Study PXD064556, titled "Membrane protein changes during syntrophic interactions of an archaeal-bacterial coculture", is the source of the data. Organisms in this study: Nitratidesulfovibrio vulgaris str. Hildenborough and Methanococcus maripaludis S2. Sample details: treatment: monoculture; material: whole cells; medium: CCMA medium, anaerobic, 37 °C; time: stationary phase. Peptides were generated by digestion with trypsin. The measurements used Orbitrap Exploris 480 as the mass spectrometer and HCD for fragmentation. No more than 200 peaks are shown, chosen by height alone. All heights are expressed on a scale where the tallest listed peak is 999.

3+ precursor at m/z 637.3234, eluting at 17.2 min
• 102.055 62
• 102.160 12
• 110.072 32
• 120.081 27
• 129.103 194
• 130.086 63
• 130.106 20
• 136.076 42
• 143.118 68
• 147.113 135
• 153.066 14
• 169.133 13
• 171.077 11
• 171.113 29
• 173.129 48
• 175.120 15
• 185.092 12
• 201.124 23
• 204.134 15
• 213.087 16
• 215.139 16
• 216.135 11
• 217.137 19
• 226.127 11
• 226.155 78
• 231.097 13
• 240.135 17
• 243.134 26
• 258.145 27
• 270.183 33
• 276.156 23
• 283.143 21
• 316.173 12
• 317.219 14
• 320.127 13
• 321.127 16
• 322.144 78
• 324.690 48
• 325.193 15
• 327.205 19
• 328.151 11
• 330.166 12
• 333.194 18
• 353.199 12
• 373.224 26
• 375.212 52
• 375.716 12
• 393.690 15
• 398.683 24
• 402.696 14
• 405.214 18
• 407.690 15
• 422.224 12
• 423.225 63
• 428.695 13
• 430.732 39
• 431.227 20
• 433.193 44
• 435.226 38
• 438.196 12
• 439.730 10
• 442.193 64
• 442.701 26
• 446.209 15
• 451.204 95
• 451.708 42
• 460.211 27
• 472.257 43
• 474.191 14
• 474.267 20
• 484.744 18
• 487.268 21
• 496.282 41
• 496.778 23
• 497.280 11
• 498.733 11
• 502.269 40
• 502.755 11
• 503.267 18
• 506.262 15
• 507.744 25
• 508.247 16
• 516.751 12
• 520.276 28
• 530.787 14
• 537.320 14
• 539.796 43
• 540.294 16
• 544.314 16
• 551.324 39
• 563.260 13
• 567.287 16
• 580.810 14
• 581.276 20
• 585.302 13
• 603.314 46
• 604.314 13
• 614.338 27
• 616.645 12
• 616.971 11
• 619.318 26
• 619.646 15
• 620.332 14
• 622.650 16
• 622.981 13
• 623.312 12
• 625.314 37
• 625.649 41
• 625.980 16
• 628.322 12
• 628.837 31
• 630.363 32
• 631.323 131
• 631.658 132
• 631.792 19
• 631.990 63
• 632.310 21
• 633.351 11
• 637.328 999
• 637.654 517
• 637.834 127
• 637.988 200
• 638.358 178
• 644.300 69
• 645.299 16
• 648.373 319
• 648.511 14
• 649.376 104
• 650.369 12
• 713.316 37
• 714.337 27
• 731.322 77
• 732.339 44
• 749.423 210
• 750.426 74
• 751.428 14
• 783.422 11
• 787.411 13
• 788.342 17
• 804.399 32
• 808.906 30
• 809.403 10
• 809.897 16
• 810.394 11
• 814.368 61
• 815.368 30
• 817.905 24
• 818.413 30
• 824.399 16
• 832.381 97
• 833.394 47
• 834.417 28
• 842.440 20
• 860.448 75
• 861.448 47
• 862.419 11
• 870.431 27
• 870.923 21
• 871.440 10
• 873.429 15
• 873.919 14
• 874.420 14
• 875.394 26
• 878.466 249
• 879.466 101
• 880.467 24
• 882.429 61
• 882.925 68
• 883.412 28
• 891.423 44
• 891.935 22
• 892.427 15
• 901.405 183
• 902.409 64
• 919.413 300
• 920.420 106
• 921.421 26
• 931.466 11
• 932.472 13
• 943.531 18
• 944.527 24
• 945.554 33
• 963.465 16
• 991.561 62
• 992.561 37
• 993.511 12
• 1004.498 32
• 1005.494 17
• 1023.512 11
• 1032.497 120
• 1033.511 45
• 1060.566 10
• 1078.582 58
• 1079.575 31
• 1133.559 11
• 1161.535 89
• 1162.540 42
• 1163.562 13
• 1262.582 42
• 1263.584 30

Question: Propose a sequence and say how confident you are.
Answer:
1) GIDRSDSTSLETPKFEK 0.99

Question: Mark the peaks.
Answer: {"102.055": "imm. E", "120.081": "imm. F", "129.103": "y1-H2O", "130.086": "y1-NH3", "130.106": "y1-H2O M+1", "143.118": "a2", "147.113": "y1", "171.113": "b2", "173.129": "int(SL-CO)", "201.124": "int(SL)", "213.087": "int(ET-H2O)", "215.139": "int(LE-CO)", "226.155": "int(PK)", "231.097": "int(ET)", "243.134": "int(LE)", "258.145": "a3", "276.156": "y2", "316.173": "y5-NH3 2+", "324.690": "y5 2+", "325.193": "y5 2+ M+1", "327.205": "int(TPK)", "328.151": "int(ETP)", "330.166": "int(SLE)", "373.224": "int(PKF)", "375.212": "y6 2+", "375.716": "y6 2+ M+1", "405.214": "y3-H2O", "407.690": "b8-H2O 2+", "423.225": "y3", "430.732": "y7-H2O 2+", "431.227": "y7-NH3 2+", "439.730": "y7 2+", "451.204": "b9-H2O 2+", "451.708": "b9-H2O 2+ M+1", "460.211": "b9 2+", "474.191": "int(DRSD)", "487.268": "y8-H2O 2+", "496.282": "y8 2+", "502.269": "int(PKFE)", "507.744": "b10-H2O 2+", "508.247": "b10-H2O 2+ M+1", "516.751": "b10 2+", "530.787": "y9-H2O 2+", "539.796": "y9 2+", "540.294": "y9 2+ M+1", "551.324": "y4", "581.276": "b11 2+", "625.314": "y11-NH3 2+", "630.363": "y5-H2O", "631.323": "precursor-H2O 3+", "631.658": "precursor-H2O 3+ M+1", "631.792": "b12 2+", "631.990": "precursor-H2O 3+ M+2", "644.300": "b6", "645.299": "b6 M+1", "648.373": "y5", "649.376": "y5 M+1", "713.316": "b7-H2O", "731.322": "b7", "749.423": "y6", "750.426": "y6 M+1", "751.428": "y6 M+2", "804.399": "y14-NH3 2+", "808.906": "b15-H2O 2+", "809.403": "b15-H2O 2+ M+1", "814.368": "b8-H2O", "815.368": "b8-H2O M+1", "817.905": "b15 2+", "818.413": "b15 2+ M+1", "832.381": "b8", "860.448": "y7-H2O", "861.448": "y7-H2O M+1", "870.431": "y15 2+", "873.429": "b16-H2O 2+", "873.919": "b16-NH3 2+", "874.420": "b16-NH3 2+ M+1", "878.466": "y7", "879.466": "y7 M+1", "880.467": "y7 M+2", "882.429": "b16 2+", "882.925": "b16 2+ M+1", "891.423": "a9", "892.427": "a9 M+1", "901.405": "b9-H2O", "902.409": "b9-H2O M+1", "919.413": "b9", "920.420": "b9 M+1", "921.421": "b9 M+2", "991.561": "y8", "992.561": "y8 M+1", "1004.498": "a10", "1005.494": "a10 M+1", "1032.497": "b10", "1060.566": "y9-H2O", "1078.582": "y9", "1161.535": "b11", "1162.540": "b11 M+1", "1262.582": "b12", "1263.584": "b12 M+1"}

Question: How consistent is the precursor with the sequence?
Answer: Against the calculated m/z of 637.3216, the error is +2.9 ppm.

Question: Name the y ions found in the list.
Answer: y1, y2, y3, y4, y5, y6, y7, y8, y9 and y15.